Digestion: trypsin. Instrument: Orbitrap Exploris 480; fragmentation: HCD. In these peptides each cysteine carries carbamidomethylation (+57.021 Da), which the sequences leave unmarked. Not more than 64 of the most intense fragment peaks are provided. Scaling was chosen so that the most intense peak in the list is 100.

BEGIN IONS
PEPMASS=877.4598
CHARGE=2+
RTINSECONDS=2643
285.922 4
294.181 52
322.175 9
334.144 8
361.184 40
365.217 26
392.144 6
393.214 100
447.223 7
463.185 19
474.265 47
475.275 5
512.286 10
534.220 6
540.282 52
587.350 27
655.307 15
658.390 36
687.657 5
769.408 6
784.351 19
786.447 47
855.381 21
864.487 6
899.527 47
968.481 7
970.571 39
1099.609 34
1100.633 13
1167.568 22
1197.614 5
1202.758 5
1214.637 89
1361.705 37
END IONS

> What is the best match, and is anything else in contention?
(-17.03)-QPLAFDEALQAIIDAR
Posterior probability: 0.99

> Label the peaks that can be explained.
ion	m/z
y3	361.184
y4	474.265
y5	587.350
y6	658.390
y7	786.447
y8	899.527
y9	970.571
y10	1099.609
y11	1214.637
y12	1361.705
b3	322.175
b4	393.214
b5	540.282
b6	655.307
b7	784.351
b8	855.381
b9	968.481
b11	1167.568
y11-NH3	1197.614
a3	294.181
a4	365.217
a5	512.286
int. FDE	392.144
int. LAFD	447.223
int. AFDE	463.185

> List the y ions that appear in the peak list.
y3, y4, y5, y6, y7, y8, y9, y10, y11 and y12.